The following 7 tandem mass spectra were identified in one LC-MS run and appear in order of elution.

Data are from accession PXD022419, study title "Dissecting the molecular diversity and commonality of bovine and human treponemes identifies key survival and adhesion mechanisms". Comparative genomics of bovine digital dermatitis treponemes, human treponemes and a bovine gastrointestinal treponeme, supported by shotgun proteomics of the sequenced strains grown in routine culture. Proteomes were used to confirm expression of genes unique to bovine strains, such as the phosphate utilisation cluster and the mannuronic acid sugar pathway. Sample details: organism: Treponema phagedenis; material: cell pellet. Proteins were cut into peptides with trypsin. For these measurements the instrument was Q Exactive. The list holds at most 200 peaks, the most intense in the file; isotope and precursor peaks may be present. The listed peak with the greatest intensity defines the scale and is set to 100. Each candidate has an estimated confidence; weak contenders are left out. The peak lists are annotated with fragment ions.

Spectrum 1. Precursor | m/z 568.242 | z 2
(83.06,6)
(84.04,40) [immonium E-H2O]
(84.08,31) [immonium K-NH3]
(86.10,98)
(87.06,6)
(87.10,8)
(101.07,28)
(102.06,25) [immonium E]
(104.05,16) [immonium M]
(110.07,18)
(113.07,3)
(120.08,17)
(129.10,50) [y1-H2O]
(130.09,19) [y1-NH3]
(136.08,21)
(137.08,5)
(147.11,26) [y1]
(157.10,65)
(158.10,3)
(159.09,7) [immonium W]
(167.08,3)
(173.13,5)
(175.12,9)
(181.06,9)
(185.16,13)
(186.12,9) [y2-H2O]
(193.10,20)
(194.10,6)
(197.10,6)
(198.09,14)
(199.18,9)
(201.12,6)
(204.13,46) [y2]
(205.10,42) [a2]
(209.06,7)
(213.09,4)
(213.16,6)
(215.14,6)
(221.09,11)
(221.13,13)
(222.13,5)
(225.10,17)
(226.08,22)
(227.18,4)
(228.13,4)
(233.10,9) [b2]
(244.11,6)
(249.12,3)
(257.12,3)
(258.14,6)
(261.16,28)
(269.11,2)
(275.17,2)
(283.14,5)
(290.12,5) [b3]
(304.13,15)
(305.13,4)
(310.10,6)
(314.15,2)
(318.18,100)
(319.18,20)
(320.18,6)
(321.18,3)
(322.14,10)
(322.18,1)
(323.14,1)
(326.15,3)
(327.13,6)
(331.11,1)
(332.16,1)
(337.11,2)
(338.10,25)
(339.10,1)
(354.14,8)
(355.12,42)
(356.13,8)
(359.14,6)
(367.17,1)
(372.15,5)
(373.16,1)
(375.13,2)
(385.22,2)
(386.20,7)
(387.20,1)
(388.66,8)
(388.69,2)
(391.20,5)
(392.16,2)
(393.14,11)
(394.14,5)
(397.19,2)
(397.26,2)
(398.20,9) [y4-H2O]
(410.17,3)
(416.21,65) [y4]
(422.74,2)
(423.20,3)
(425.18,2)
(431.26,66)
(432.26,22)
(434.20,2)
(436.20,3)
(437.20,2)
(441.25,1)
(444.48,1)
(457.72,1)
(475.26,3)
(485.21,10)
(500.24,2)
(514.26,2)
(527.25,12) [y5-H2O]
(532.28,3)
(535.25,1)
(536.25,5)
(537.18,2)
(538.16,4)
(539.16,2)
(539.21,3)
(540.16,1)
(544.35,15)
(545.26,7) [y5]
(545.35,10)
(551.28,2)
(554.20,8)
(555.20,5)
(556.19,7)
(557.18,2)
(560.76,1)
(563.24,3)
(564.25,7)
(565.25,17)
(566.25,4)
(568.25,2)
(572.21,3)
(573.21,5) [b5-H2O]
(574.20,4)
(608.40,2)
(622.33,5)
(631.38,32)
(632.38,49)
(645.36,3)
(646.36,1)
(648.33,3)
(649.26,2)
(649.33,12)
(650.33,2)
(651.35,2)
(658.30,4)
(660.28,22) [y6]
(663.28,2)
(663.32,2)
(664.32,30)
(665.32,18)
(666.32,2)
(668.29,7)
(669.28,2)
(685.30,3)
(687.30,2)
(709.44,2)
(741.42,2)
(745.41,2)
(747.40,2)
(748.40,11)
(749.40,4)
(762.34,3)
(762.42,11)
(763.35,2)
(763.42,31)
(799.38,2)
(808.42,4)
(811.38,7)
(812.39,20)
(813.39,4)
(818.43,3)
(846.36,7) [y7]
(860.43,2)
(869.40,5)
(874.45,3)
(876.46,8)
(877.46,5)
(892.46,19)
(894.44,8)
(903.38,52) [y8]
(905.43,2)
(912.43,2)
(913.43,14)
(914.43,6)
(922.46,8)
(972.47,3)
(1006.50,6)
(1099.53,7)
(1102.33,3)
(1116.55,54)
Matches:
1. TMGWDEPN[+0.9840]GK, 98%
Modifications: deamidation on N8; Chemical formula: C48H70N12O18S; Intensity explained: 24%; Cleavages seen: 7 of 9

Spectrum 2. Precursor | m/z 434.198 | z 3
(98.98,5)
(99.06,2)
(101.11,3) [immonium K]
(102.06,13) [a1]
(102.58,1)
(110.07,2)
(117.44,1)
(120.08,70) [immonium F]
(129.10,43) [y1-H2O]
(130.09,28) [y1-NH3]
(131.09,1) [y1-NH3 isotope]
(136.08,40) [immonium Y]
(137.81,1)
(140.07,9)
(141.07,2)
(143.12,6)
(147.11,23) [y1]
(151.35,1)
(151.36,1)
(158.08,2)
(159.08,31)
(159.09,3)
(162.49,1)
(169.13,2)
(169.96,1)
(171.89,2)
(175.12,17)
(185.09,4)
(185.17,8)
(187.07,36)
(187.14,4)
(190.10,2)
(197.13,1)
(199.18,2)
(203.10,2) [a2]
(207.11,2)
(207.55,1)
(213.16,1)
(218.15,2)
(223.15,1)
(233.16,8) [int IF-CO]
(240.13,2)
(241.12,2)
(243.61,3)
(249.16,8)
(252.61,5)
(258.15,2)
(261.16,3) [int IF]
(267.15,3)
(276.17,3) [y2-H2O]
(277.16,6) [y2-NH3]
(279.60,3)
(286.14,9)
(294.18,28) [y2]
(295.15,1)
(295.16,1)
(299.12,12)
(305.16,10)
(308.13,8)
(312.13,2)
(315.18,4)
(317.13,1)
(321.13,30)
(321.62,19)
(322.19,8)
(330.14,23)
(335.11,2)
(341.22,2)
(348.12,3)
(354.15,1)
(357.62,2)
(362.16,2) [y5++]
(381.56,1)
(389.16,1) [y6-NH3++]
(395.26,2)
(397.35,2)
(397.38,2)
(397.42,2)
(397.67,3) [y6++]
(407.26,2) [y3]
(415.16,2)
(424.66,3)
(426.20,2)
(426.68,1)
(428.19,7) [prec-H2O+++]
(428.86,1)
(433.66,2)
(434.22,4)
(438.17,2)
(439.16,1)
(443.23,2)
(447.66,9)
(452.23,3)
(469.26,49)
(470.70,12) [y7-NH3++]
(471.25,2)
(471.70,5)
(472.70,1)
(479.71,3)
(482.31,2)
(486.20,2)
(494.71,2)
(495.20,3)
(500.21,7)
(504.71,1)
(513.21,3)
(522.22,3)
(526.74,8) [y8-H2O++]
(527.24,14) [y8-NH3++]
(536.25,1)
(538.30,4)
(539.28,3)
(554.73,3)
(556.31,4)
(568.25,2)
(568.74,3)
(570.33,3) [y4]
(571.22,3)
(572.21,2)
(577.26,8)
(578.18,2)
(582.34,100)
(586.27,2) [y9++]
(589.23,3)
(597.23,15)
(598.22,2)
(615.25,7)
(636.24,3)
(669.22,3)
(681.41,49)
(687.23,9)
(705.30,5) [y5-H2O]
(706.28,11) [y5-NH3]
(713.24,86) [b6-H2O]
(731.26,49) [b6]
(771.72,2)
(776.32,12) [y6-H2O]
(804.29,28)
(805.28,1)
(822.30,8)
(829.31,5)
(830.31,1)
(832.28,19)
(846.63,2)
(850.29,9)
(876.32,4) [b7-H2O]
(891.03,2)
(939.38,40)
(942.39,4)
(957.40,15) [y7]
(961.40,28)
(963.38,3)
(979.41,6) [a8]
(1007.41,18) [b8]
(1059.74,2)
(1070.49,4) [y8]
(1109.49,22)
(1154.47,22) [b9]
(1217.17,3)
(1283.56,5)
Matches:
1. ETIYADYIFK with a calcium ion in place of two protons (+37.947 Da) (unlocalised), 90%

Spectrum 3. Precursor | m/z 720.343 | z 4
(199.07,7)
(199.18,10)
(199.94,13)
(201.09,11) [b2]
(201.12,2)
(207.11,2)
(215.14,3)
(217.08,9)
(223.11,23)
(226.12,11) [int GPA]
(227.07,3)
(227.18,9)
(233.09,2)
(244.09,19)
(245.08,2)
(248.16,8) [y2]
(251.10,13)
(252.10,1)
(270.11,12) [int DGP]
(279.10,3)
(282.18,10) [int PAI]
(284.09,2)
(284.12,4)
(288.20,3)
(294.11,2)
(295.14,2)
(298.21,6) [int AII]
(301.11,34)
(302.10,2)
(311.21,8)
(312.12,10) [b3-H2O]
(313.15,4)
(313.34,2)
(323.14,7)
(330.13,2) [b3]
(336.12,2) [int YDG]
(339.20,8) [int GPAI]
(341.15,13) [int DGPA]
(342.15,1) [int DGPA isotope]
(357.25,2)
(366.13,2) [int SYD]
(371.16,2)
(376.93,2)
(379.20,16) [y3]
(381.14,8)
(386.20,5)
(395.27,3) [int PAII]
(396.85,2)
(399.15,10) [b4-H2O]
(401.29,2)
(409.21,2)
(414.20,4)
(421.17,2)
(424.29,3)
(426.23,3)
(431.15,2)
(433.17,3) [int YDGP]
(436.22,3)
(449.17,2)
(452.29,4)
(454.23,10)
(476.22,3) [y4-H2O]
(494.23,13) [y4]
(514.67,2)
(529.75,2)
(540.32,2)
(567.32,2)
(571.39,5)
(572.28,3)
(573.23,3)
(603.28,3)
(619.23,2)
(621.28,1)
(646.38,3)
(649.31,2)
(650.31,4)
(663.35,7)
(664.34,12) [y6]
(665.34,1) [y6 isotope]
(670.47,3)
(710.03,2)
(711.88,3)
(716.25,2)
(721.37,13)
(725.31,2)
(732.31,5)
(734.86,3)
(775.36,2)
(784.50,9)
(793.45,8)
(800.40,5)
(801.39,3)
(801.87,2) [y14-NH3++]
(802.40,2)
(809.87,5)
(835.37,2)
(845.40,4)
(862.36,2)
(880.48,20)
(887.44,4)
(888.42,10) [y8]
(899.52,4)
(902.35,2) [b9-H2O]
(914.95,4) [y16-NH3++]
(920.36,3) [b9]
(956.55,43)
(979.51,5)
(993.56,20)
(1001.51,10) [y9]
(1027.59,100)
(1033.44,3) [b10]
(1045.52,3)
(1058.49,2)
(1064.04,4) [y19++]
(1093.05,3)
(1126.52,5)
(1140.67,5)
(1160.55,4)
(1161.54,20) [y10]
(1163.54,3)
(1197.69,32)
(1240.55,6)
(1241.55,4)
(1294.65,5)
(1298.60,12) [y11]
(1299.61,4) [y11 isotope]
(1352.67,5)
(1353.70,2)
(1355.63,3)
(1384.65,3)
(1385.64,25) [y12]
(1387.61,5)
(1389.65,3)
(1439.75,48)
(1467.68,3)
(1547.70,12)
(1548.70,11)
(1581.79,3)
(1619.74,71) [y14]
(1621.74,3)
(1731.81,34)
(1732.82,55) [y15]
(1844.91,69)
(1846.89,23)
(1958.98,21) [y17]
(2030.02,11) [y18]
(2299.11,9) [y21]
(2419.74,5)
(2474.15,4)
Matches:
1. EAESYDGPAIIIAYSHC[+57.0215]ISHGIN[+0.9840]MTK, 98%
Modifications: carbamidomethylation on C17 and deamidation on N23; Chemical formula: C125H192N32O42S2; Intensity explained: 33%; Cleavages seen: 18 of 25

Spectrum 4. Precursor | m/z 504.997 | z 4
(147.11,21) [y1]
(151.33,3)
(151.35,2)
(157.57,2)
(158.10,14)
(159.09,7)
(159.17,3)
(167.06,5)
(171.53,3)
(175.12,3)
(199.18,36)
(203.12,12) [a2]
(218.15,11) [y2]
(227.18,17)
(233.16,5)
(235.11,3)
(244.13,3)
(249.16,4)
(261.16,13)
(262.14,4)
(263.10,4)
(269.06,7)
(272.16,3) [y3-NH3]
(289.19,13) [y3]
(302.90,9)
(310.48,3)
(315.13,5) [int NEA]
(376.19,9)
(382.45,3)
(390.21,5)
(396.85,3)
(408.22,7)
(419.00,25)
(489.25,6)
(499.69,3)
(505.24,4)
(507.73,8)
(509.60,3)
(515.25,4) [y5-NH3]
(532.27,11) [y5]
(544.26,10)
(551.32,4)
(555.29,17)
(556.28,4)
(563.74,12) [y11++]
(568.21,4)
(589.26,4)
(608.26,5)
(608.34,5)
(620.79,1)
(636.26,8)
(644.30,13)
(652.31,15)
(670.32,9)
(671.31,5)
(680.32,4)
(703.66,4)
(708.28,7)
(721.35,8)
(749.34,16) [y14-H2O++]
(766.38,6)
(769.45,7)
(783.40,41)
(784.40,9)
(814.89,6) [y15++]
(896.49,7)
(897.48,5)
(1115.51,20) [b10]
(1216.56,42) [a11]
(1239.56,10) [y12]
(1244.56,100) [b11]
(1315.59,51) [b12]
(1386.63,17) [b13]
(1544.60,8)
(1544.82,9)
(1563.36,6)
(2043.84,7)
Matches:
1. MVSALYLIGEEAAVNEAAK with a calcium ion in place of two protons (+37.947 Da) (unlocalised), 90%

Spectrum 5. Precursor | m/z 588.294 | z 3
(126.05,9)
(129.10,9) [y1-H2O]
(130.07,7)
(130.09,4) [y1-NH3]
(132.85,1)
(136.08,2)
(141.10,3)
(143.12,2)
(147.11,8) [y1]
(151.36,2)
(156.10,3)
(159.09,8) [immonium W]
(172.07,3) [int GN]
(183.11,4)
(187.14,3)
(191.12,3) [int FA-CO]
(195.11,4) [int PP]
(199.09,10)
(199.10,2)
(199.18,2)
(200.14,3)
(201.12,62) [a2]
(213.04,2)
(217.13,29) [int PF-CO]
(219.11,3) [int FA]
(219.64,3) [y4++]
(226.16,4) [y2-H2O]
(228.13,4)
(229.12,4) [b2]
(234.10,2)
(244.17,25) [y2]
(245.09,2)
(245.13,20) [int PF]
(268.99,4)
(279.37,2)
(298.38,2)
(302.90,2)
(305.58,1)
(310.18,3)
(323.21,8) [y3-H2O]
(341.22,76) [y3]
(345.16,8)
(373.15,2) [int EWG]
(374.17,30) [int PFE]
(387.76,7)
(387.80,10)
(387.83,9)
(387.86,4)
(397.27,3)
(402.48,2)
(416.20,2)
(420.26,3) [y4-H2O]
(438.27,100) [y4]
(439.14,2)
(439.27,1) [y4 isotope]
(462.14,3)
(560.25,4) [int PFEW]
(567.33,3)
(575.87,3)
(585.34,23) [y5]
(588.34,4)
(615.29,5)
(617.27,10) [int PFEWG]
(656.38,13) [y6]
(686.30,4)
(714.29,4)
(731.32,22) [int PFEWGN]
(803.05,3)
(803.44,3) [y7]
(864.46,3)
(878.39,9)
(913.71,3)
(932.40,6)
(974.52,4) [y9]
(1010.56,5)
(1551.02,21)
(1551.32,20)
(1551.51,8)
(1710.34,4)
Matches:
1. DLPFEWGNFAFPPPK with an M+1 precursor, 99%
Modifications: none; Chemical formula: C88H116N18O21; Intensity explained: 68%; Cleavages seen: 9 of 14

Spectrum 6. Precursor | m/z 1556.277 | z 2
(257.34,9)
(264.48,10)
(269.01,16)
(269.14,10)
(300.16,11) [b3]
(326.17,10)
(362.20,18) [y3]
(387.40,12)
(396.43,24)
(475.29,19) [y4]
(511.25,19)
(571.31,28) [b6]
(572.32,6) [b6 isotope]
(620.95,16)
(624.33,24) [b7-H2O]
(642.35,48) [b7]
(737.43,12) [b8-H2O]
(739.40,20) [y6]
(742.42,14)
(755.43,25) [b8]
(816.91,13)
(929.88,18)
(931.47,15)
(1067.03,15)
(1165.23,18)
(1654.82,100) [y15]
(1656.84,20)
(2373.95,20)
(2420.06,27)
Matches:
1. ADLSALALVADEESAPLSGEGDFLYTLTNK with an M+1 precursor, 90%
Modifications: none; Chemical formula: C137H216N32O50; Intensity explained: 52%; Cleavages seen: 8 of 29

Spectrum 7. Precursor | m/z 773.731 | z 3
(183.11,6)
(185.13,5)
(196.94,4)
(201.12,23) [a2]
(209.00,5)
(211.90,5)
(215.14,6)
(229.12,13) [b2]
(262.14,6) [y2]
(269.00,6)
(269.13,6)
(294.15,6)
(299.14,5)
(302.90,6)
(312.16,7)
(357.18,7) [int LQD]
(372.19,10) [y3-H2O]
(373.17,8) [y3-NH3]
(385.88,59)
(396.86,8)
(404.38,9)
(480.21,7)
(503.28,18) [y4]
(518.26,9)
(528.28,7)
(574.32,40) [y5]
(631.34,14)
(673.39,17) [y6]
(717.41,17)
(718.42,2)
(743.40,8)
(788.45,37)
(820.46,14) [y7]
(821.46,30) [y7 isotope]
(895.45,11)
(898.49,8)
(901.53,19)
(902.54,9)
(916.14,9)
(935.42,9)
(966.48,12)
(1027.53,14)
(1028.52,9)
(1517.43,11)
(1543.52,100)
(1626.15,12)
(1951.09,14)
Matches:
1. EVYYSALDELSNLFVALQDK with an M+2 precursor, 90%
Modifications: none; Chemical formula: C106H161N23O35; Intensity explained: 28%; Cleavages seen: 6 of 19